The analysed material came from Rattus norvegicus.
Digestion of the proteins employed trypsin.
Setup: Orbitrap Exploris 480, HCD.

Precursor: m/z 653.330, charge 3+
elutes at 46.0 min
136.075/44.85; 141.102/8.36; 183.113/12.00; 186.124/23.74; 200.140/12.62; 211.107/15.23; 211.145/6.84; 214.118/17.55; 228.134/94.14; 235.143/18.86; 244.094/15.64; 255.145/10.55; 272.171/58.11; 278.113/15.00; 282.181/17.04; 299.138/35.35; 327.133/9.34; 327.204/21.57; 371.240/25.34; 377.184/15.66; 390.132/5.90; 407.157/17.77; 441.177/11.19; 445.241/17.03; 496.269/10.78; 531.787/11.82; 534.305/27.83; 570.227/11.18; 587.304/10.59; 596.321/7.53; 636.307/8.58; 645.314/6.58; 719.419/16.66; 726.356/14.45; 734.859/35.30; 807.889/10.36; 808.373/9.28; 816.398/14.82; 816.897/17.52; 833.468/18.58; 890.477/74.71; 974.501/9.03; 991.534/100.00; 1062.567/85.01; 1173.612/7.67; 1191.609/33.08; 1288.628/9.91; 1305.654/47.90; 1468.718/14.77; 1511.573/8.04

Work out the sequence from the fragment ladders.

For the precursor at m/z 653.330 in charge state 3+, the neutral mass is 1956.968 Da.

y-ion ladder, read starting at the C-terminus, from H2O plus a proton (19.018):
y2 272.171: +253.153 = tentatively P + R, order unknown
y3 371.240: +99.069 = V
y4 534.305: +163.065 = Y
y5 719.419: +185.114 = K(+57.02)
y6 833.468: +114.049 = N
y7 890.477: +57.009 = G
y8 991.534: +101.057 = T
y9 1062.567: +71.033 = A
y10 1191.609: +129.042 = E
y11 1305.654: +114.045 = N
y12 1468.718: +163.064 = Y
Subtract the last y ion from the whole peptide (MH+): 489.26 = residues not identified by this step

The b-ion series, read from the N-terminus, with a start of 1.007 (one proton):
b2 228.134: +227.127 = tentatively A + R, or L/I + N, or Q + V, order unknown
b3 327.204: +99.070 = V

Given the precursor mass, the b ion at 327.204 and the y ion at 1468.718 break bonds that are 163.06 apart: Y

Putting the steps together: (227.127 Da)VYYNEATGNK(+57.02)YV(253.153 Da). This is not a full sequence.

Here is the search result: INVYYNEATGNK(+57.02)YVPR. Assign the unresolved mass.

IN accounts for the 227.127 gap (calc. 227.127).
PR accounts for the 253.153 gap (calc. 253.154).
Peptide mass: 1956.969 Da (calculated).

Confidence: strong
Assignments:
991.53	y8
228.13	b2
1062.57	y9
890.48	y7
272.17	y2
1305.65	y11
136.08	Y immonium
299.14	internal YY-CO
734.86	y12^2
1191.61	y10
534.31	y4
371.24	y3
186.12	y3^2
327.20	b3
833.47	y6
407.16	internal YNE
214.12	internal NV
816.90	y13^2+i
719.42	y5
377.18	internal NVY
244.09	internal NE
211.11	b2-NH3
278.11	internal YN
816.40	y13^2
1468.72	y12
726.36	y12-NH3^2
200.14	a2
531.79	y9^2
441.18	internal YYN
496.27	y8^2
587.30	y10-H2O^2
255.15	y2-NH3
807.89	y13-NH3^2
1288.63	y11-NH3
327.13	internal YY
974.50	y8-NH3
636.31	b5-NH3
1173.61	y10-H2O